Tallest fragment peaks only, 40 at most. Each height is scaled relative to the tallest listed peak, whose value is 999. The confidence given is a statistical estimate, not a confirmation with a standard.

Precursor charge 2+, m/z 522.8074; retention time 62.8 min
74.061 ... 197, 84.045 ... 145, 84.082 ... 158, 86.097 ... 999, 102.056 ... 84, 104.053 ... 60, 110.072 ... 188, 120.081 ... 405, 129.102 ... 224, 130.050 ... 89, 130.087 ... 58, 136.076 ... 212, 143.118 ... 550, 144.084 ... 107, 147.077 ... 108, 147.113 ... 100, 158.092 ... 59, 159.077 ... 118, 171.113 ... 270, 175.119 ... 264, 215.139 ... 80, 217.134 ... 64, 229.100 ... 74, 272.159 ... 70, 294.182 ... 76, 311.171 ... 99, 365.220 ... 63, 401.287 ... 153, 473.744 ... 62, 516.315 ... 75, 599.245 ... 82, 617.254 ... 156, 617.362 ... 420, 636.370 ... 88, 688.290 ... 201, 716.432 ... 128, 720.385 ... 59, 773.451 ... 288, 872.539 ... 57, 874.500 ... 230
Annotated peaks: Imm-T (74.061) | Imm-L/I (86.097) | a2 (143.118) | y1-NH3 (158.092) | internal TG (159.077) | b2 (171.113) | y1 (175.119) | internal LT (215.139) | b3 (272.159) | b4-H2O (311.171) | y3 (401.287) | y4 (516.315) | y5 (617.362) | y6 (716.432) | y7 (773.451) | y8 (874.500)
Top candidate: GLTGVTDILR
Est. probability: 99%
Chemical formula: C45H81N13O15
Theoretical neutral mass: 1043.5975 Da
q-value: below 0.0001
Observed mass: 1043.600 Da
Order not fixed by the main ion series: G1-L2

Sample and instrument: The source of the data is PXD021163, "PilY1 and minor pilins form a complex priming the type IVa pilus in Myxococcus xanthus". The origin of the sample is Myxococcus xanthus DK 1622. Experimental condition: strain: DK1622 derivative. Digestion protease: trypsin. Note that the instrument was Q Exactive.